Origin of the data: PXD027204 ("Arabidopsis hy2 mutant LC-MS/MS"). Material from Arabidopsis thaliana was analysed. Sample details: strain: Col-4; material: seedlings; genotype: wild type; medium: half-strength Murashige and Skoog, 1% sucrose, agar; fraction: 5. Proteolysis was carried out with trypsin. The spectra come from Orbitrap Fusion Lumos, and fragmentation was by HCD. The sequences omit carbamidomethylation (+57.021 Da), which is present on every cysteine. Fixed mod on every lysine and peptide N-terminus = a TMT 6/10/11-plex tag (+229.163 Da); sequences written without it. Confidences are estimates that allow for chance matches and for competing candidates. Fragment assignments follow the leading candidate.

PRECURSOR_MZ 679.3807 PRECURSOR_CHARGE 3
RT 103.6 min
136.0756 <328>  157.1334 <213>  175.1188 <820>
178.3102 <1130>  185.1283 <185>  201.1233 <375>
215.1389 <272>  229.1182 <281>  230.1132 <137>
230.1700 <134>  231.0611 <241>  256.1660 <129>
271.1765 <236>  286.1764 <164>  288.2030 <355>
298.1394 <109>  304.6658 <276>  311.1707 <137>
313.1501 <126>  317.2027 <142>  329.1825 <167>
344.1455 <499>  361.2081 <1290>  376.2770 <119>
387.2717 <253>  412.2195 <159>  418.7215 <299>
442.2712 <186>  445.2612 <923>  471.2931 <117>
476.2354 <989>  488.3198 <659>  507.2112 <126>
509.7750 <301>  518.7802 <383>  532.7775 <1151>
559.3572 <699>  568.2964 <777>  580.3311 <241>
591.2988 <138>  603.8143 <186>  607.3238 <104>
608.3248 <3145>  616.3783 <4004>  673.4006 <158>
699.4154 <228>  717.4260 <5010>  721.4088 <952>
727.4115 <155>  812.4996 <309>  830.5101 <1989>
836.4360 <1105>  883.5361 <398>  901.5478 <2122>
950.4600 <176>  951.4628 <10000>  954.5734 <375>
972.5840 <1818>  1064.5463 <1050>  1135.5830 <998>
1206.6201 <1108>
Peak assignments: [(951.4628, "b6"), (717.4260, "y7"), (616.3783, "y6"), (608.3248, "b3"), (901.5478, "y9"), (830.5101, "y8"), (972.5840, "y10"), (1206.6201, "b9"), (836.4360, "b5"), (1064.5463, "b7"), (1135.5830, "b8"), (721.4088, "b4"), (445.2612, "b2"), (175.1188, "y1"), (559.3572, "y5"), (488.3198, "y4"), (344.1455, "internal-LDD"), (883.5361, "y9-H2O"), (201.1233, "internal-TV"), (954.5734, "y10-H2O"), (288.2030, "y2"), (136.0756, "Y immonium"), (812.4996, "y8-H2O"), (229.1182, "internal-LD"), (215.1389, "internal-LT"), (387.2717, "y3"), (580.3311, "a3"), (231.0611, "internal-DD"), (271.1765, "y2-NH3"), (699.4154, "y7-H2O"), (157.1334, "internal-IA-CO"), (442.2712, "y9-H2O 2+"), (185.1283, "internal-IA"), (329.1825, "internal-GATV"), (286.1764, "internal-ALT"), (317.2027, "b1"), (591.2988, "b3-NH3"), (230.1132, "internal-TGA"), (230.1700, "cleaved tag"), (256.1660, "internal-IAA"), (507.2112, "internal-YLDD"), (471.2931, "y4-NH3")]
Top hit: SQYLDDIAALTGATVIR
Assignment confidence: 0.99
Modifications: only the fixed ones; Molecular formula: C87[13C]4H151N22[15N]O29; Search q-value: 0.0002; Measured neutral mass: 2035.120 Da